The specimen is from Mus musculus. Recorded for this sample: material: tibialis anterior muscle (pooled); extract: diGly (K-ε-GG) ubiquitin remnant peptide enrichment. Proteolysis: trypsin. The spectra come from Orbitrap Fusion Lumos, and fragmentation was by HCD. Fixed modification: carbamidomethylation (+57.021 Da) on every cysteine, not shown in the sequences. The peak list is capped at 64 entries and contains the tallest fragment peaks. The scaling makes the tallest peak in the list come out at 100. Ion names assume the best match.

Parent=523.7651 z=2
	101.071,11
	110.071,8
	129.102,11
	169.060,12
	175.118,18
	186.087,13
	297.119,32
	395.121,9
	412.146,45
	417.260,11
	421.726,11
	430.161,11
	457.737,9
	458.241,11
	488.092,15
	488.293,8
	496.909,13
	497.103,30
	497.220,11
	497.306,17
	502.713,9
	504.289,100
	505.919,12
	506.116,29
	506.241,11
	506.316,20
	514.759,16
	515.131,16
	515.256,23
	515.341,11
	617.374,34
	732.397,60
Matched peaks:
immonium Q: 101.071
b2-H2O+: 169.060
y1+: 175.118
internal GQ: 186.087
b3-H2O+: 297.119
b4-H2O+: 412.146
y2+: 417.260
y6-H2O++: 421.726
b4+: 430.161
y3+: 504.289
precursor-H2O++: 514.759
precursor-NH3++: 515.256
y4+: 617.374
y5+: 732.397
Proposed sequence: EGQDISK(gg)R [99%]
PTMs: a diglycine remnant of ubiquitin on K7
Formula: C41H71N15O17
Calculated monoisotopic mass: 1045.5152 Da
Precursor error: +0.4 ppm
Explained intensity: 61%
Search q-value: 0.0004
Organism: Mus musculus